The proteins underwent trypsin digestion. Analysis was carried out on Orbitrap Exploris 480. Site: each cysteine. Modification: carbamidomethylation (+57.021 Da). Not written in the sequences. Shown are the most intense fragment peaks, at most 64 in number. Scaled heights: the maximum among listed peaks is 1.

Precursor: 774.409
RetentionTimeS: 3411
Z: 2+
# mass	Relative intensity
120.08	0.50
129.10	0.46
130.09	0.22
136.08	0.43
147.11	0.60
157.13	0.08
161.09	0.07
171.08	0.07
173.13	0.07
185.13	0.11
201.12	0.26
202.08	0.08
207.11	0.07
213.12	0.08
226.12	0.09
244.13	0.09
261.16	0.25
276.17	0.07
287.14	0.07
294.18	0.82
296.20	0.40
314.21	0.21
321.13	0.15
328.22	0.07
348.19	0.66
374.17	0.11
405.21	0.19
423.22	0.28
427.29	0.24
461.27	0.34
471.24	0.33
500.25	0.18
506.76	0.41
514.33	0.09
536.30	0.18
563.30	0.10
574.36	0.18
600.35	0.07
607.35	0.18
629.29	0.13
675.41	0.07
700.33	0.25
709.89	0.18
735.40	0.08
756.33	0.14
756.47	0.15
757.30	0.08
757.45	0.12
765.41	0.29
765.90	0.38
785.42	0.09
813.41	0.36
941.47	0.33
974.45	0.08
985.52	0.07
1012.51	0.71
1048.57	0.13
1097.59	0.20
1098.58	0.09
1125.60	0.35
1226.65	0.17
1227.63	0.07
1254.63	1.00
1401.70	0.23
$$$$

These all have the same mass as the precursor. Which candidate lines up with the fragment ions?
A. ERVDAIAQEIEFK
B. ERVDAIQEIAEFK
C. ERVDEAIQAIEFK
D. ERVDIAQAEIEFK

C, that is, ERVDEAIQAIEFK. Matched b and y ions: 13 for A, 13 for B, 20 for C and 13 for D.

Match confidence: 99%
Ions assigned:
120.08 → Imm-F
129.10 → y(1)-H2O+
130.09 → y(1)-NH3+
147.11 → y(1)+
157.13 → int. AI-CO
185.13 → int. AI
276.17 → y(2)-H2O+
294.18 → y(2)+
405.21 → y(3)-H2O+
423.22 → y(3)+
471.24 → b(8)++
500.25 → b(4)+
506.76 → b(9)++
536.30 → y(4)+
563.30 → b(10)++
607.35 → y(5)+
629.29 → b(5)+
700.33 → b(6)+
709.89 → y(12)++
735.40 → y(6)+
765.41 → parent-H2O++
765.90 → parent-NH3++
785.42 → a(7)+
813.41 → b(7)+
941.47 → b(8)+
1012.51 → b(9)+
1048.57 → y(9)+
1097.59 → a(10)+
1125.60 → b(10)+
1254.63 → b(11)+
1401.70 → b(12)+